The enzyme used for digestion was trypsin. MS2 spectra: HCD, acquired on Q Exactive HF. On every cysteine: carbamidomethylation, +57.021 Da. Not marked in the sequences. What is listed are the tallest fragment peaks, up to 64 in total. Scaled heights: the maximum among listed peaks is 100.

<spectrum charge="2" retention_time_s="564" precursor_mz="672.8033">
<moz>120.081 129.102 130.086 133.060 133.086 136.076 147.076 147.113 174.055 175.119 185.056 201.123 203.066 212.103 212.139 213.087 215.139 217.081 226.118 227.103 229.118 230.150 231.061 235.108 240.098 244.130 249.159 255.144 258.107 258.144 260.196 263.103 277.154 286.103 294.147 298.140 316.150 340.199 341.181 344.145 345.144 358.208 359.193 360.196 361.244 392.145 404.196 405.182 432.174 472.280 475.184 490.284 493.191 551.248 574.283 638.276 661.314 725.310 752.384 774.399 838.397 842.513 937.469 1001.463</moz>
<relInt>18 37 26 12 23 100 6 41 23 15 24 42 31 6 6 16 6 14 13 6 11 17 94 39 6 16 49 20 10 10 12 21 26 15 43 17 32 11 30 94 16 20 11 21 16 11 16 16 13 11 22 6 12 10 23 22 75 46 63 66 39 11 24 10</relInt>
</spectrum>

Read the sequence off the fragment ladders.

The precursor m/z of 672.8033 at charge 2+ translates to a neutral mass of 1343.592 Da.

y series from the C-terminal end, starting value H2O + H+ (19.018):
y1 147.113: +128.095 = K
y2 294.147: +147.034 = M(+15.99)
y4 551.248: +257.101 = a gap consistent with A + W, or C(+57.02) + P, or E + Q
y5 638.276: +87.028 = S
y6 725.310: +87.034 = S
y7 838.397: +113.087 = L/I
y8 1001.463: +163.066 = Y
Remaining mass between the last y ion and MH+: 343.14 = an unread stretch

b series, N-terminal end first, starting from the mass of a proton (1.007):
b2 231.061: +230.054 = a gap consistent with D + D
b3 344.145: +113.084 = L/I

These steps get as far as <230.054>LYLSS<257.101>M[Oxidation]K, leaving the gaps open. I and L are not distinguished.

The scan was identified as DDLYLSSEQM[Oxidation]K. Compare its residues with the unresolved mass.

230.054: DD, 230.054 by calculation
257.101: EQ, 257.101 by calculation
Calculated mass 1343.591 Da; observed 1343.592 Da.

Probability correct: 99%
Assigned peaks:
| m/z | ion |
|---|---|
| 129.102 | y1-H2O |
| 130.086 | y1-NH3 |
| 136.076 | imm Y |
| 147.113 | y1 |
| 203.066 | a2 |
| 230.150 | y2-CH4SO |
| 231.061 | b2 |
| 294.147 | y2 |
| 316.150 | a3 |
| 344.145 | b3 |
| 358.208 | y3-CH4SO |
| 404.196 | y3-H2O |
| 405.182 | y3-NH3 |
| 432.174 | int. SSEQ |
| 551.248 | y4 |
| 574.283 | y5-CH4SO |
| 638.276 | y5 |
| 661.314 | y6-CH4SO |
| 725.310 | y6 |
| 774.399 | y7-CH4SO |
| 838.397 | y7 |
| 1001.463 | y8 |